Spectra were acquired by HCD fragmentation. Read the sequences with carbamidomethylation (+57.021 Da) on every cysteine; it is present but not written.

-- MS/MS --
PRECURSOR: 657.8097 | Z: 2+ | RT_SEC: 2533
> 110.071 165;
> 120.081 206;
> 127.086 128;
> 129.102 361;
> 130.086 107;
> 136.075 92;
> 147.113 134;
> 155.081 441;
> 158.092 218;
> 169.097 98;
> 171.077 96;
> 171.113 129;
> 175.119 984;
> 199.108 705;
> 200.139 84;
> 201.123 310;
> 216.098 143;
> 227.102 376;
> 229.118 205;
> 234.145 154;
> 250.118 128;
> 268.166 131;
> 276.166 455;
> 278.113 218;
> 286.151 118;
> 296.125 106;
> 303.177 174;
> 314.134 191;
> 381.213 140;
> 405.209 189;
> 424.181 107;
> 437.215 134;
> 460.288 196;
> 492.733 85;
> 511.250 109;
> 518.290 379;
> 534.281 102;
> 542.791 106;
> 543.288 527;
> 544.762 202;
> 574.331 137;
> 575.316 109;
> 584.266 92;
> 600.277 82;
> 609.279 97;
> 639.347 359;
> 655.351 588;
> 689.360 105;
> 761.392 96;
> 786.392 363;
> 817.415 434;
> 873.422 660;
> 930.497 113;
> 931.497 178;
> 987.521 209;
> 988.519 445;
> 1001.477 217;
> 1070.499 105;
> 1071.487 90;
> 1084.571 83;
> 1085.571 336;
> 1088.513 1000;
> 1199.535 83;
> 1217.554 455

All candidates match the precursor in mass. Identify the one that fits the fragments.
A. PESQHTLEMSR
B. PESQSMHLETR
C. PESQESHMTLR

B - PESQSMHLETR.

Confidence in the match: secure
Matched peaks: y1 175.12, y2 276.17, y3 405.21, y4 518.29, y5 655.35, y6 786.39, y7 873.42, y7(2+) 437.22, y8 1001.48, y9 1088.51, y9(2+) 544.76, y10 1217.55, y10(2+) 609.28, b2 227.10, b3 314.13, y1-NH3 158.09, y8-NH3(2+) 492.73, y9-H2O 1070.50, y9-NH3 1071.49, y10-H2O 1199.54, y10-H2O(2+) 600.28, b3-H2O 296.13, b4-H2O 424.18, a2 199.11, internal SQ 216.10, immonium H 110.07